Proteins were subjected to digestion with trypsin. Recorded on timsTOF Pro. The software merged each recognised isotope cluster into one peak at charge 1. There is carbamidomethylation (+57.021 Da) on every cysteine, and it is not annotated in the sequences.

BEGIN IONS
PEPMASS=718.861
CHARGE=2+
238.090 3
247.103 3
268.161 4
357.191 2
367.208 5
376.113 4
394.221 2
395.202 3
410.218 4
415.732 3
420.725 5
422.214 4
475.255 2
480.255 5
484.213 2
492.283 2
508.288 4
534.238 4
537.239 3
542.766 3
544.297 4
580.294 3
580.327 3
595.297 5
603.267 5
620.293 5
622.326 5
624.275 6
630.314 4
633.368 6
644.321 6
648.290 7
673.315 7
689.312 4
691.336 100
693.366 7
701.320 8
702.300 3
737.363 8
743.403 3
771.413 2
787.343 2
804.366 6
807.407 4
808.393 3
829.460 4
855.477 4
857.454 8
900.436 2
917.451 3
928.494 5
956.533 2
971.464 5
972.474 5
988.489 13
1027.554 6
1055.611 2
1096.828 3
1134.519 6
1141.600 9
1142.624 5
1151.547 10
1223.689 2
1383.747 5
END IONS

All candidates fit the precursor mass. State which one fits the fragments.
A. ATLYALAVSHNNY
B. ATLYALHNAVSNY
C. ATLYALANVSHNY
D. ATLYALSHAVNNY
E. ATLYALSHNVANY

The answer is D.

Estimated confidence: very strong, 99%
Peaks accounted for: y7 (804.366), y8 (917.451), y9 (988.489), y10 (1151.547), b6 (633.368), b8 (857.454), b9 (928.494), b10 (1027.554), b11 (1141.600), y7-NH3 (787.343), y8-NH3 (900.436), y9-NH3 (971.464), y10-NH3 (1134.519), a8 (829.460), internal SHAV (395.202), internal HAVN (422.214), y9-NH3 isotope (972.474)